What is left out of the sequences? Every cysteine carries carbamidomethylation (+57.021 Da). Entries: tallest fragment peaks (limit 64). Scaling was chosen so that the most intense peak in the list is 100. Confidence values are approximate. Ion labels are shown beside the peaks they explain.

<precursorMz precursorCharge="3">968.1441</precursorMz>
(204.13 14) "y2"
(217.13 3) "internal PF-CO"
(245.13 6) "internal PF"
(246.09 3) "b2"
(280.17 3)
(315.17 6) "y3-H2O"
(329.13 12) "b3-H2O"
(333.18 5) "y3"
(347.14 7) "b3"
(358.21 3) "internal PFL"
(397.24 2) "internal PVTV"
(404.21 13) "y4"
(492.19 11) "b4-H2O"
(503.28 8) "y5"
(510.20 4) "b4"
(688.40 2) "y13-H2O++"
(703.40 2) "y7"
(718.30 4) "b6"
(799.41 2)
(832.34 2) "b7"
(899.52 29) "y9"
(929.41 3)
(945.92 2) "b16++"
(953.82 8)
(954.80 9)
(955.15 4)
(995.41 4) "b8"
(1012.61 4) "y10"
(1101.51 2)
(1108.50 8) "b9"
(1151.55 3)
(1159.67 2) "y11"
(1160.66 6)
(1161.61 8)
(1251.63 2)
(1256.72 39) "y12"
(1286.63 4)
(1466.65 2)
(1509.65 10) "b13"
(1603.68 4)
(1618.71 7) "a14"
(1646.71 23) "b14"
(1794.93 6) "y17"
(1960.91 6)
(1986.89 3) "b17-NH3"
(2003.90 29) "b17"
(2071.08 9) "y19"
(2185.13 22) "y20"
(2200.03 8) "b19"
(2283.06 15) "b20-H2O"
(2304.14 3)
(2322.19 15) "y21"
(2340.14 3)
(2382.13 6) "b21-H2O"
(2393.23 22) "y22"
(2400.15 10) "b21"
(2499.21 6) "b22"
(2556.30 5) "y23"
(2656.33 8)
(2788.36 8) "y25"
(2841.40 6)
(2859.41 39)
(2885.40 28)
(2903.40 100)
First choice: [Carbamyl]-AMTYAHNYLGQTDHPFLPVTVVAEGK 85%
Modified residues: carbamylation on the N-terminus | Chemical formula: C131H196N34O39S | Monoisotopic mass: 2901.4120 Da | Mass error: -0.5 ppm | Intensity explained: 62% | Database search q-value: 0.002 | Species: Nematostella vectensis | Measured neutral mass: 2901.410 Da | Residues whose order the peaks leave open: G10-D13, P18-V19, T20-V21, G25-K26

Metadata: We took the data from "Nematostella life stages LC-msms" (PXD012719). Sample organism: Nematostella vectensis. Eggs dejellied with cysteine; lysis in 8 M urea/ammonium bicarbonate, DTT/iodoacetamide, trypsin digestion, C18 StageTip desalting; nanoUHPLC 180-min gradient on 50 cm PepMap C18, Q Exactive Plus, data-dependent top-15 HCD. Digested with trypsin. Fragment m/z values are singly charged equivalents where a charge could be assigned, and as recorded otherwise.